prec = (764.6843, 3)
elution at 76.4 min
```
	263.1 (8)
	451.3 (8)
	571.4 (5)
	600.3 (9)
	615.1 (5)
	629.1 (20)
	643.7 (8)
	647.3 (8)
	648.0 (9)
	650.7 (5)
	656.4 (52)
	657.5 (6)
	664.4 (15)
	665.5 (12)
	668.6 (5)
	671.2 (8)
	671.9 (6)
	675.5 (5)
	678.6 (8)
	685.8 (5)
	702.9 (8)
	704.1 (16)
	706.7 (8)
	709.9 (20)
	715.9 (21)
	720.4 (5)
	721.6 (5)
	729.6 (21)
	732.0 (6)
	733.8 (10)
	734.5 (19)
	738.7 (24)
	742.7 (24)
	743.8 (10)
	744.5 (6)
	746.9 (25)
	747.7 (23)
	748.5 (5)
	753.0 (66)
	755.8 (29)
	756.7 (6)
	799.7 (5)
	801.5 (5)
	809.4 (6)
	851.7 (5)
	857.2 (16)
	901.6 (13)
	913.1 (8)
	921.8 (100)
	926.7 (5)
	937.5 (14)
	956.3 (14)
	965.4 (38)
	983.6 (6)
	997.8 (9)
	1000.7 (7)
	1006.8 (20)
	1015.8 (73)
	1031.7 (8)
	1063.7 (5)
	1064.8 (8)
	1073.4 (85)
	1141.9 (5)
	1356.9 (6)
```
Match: VNDLIKEEAEDVKNDESTDE
Match confidence: high, 99%
Mass error: +1.0 ppm | Source protein: Exodeoxyribonuclease 7 small subunit (xseB, P67460) | Protein positions: 57-76 | Species: Staphylococcus aureus | Measured neutral mass: 2291.031 Da
Identified fragments: 921.8 [b16(2+)]; 1073.4 [b19(2+)]; 1015.8 [b18(2+)]; 965.4 [b17(2+)]; 742.7 [b13(2+)]; 715.9 [b19(3+)]; 629.1 [b11(2+)]; 857.2 [b15(2+)]; 937.5 [y8]; 733.8 [b13-18(2+) or b13-17(2+)]; 678.6 [b12(2+)]; 263.1 [y2]; 451.3 [y4]; 809.4 [y7]; 799.7 [b14(2+)]; 571.4 [b10(2+)]

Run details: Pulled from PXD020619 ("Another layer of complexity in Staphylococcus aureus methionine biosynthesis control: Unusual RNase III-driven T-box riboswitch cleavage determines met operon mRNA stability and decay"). The sample was prepared from Staphylococcus aureus subsp. aureus str. Newman. Enzymatic digestion was performed using trypsin. For these spectra the fragmentation method was CID. Low-resolution MS/MS; allow 0.5 m/z on fragment masses.